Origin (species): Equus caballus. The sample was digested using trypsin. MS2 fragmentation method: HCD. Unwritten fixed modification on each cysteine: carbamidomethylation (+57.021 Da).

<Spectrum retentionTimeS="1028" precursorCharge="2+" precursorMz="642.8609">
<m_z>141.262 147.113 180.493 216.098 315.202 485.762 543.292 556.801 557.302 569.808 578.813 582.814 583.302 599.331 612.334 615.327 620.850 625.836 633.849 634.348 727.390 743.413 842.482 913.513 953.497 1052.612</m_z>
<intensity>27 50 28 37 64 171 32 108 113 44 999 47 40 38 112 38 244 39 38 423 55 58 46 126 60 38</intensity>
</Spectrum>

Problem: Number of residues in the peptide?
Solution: The peptide is 12 residues long.

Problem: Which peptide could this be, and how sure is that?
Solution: {"TNRAVANSRPAK": 0.99}

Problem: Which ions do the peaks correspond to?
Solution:
y1 147.113
b2 216.098
y3 315.202
b9++ 485.762
b11++ 569.808
prec-H2O++ 633.849
prec-NH3++ 634.348
b7 727.390
y7 743.413
y8 842.482
y9 913.513
b9-NH3 953.497

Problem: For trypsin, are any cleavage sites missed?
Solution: 1 missed, following R3.

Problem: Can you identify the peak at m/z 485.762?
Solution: Peak at m/z 485.762, assigned b9++: the first 9 residues (TNRAVANSR), charge 2+.